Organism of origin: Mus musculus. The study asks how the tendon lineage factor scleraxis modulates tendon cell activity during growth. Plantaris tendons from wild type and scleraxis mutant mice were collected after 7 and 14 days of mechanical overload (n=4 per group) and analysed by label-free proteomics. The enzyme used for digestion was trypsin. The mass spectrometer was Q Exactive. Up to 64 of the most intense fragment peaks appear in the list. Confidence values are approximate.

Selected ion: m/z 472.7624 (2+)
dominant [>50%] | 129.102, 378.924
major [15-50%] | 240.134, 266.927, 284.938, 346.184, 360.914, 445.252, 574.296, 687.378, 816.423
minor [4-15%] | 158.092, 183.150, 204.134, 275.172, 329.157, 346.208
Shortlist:
1. KEIEVGGGR, near certain
Molecular formula: C39H69N13O14
Calculated monoisotopic mass: 943.5087 Da
Mass error: +1.6 ppm
Protein: Small ribosomal subunit protein eS7 (Rps7, P62082)
Position in protein: 49-57
Species: Mus musculus
Measured neutral mass: 943.510 Da
Order not fixed by the main ion series: G6-R9
Ions assigned: y4+ 346.184; y5+ 445.252; y6+ 574.296; y7+ 687.378; y8+ 816.423; y1-NH3+ 158.092; y4-NH3+ 329.157; b2-H2O+ 240.134